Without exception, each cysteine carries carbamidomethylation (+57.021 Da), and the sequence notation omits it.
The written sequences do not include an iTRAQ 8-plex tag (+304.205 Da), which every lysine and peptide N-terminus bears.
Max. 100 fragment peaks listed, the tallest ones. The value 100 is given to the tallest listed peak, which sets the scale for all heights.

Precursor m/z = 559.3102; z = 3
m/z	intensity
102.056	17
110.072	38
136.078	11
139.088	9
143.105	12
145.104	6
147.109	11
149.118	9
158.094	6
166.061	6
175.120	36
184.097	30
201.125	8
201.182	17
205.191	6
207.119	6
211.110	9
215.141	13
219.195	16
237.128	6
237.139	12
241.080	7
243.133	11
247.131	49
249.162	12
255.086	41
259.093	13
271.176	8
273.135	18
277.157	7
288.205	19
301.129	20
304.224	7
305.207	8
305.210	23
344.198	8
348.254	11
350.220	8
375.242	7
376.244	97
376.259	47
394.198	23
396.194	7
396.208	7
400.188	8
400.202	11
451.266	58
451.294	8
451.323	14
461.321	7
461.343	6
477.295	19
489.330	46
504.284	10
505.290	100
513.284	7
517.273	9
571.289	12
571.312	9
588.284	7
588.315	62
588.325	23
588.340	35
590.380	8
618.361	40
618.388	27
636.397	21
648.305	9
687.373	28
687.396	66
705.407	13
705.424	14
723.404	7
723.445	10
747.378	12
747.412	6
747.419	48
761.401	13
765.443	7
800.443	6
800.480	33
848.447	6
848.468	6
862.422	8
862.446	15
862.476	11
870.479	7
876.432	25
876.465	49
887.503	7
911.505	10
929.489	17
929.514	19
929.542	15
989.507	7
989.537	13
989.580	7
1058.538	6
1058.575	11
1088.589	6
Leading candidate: AELEEIVHYLR
Chance of being right: 99%
Next best: none
Theoretical neutral mass: 1674.9248 Da
Precursor mass error: -9.5 ppm
Share of listed intensity explained: 49%
Bond coverage: 10 of 10
Residues the ladder does not order: none
Identified fragments: y1 175.120; y2 288.205; y3 451.266; y4 588.325; y5 687.396; y5++ 344.198; y6 800.480; y7 929.514; y8 1058.575; b1 376.244; b2 505.290; b3 618.388; b4 747.419; b5 876.465; b6 989.537; y1-NH3 158.094; y2-NH3 271.176; y4-NH3 571.289; y7-H2O 911.505; a1 348.254; a2 477.295; a3 590.380; a5 848.468; int. EL-CO 215.141; int. EE-H2O 241.080; int. EL 243.133; int. YL-CO 249.162; int. EE 259.093; int. HY-CO 273.135; int. YL 277.157; int. HY 301.129; int. IVH 350.220; int. IVHY 513.284; imm. E 102.056; imm. H 110.072; imm. Y 136.078; cleaved tag 305.210

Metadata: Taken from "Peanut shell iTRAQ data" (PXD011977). The sample was sourced from Arachis hypogaea. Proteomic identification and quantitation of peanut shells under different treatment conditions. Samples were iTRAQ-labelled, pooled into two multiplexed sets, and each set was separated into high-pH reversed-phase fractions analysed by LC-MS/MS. Recorded for this sample: run type: fraction series; material: shell; extract: high-pH reversed-phase peptide fraction; itraq channels: mixed treatment conditions. The digestion used trypsin. MS used: TripleTOF 5600.